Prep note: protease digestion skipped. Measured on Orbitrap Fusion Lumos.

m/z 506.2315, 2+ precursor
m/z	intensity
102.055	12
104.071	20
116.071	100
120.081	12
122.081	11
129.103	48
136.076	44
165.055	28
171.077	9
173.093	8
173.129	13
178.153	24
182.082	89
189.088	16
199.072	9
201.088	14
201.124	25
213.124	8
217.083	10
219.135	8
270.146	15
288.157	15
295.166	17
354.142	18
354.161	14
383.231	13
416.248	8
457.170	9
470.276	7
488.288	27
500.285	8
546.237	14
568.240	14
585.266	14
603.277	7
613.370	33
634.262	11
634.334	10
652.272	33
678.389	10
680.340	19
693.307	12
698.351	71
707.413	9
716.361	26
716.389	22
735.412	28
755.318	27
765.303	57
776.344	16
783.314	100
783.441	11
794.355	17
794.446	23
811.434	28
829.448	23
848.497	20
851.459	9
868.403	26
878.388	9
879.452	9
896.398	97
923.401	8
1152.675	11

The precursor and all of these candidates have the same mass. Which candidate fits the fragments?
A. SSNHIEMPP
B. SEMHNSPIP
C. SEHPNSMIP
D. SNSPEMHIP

Answer C: SEHPNSMIP.

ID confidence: very strong, 99%
Interpreted peaks:
E immonium: 102.055
y(1)+: 116.071
a(2)+: 189.088
b(2)-H2O+: 199.072
b(2)+: 217.083
b(3)+: 354.142
b(6)-H2O+: 634.262
b(6)+: 652.272
a(7)+: 755.318
b(7)-H2O+: 765.303
b(7)+: 783.314
a(8)+: 868.403
b(8)-H2O+: 878.388
b(8)+: 896.398
Probable co-eluting peptide: ESSGNKLLY, 2+, precursor 505.76. Ions: y(1)+ 182.082, y(2)+ 295.166, b(6)+ 603.277, y(6)+ 707.413, b(7)+ 716.361, y(7)+ 794.446, b(8)+ 829.448